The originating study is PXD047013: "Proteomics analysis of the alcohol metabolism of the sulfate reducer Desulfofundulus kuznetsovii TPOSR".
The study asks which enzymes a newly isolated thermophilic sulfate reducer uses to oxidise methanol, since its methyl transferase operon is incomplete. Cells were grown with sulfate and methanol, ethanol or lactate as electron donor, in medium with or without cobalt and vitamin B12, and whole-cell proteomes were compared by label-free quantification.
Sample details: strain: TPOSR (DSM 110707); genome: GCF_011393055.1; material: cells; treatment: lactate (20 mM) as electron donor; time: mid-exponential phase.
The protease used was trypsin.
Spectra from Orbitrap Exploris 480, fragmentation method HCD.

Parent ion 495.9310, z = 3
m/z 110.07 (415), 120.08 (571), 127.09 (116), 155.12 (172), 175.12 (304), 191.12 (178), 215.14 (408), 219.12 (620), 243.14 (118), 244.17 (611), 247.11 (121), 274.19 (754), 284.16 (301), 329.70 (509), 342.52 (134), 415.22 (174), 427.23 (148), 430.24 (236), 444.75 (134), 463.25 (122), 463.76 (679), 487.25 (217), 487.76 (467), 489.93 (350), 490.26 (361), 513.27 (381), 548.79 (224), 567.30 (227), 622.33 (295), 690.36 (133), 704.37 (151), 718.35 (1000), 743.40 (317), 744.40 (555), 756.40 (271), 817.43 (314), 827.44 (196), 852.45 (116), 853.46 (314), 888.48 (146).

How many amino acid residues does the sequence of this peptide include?
Residues: 13.

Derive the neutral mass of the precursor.
The value is 1484.771 Da, the product of (m/z − 1.00728) and 3.

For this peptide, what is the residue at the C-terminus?
The residue is arginine (R).

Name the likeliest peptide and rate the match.
ELFAHAIHHASPR [firm]

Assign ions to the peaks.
{"175.12": "y1", "430.24": "y4", "567.30": "y5", "284.16": "y5++", "704.37": "y6", "888.48": "y8", "444.75": "y8++", "513.27": "y9++", "548.79": "y10++", "622.33": "y11++", "415.22": "y11+++", "243.14": "b2", "215.14": "a2", "489.93": "p-H2O+++", "490.26": "p-NH3+++", "743.40": "p++", "110.07": "imm H", "120.08": "imm F"}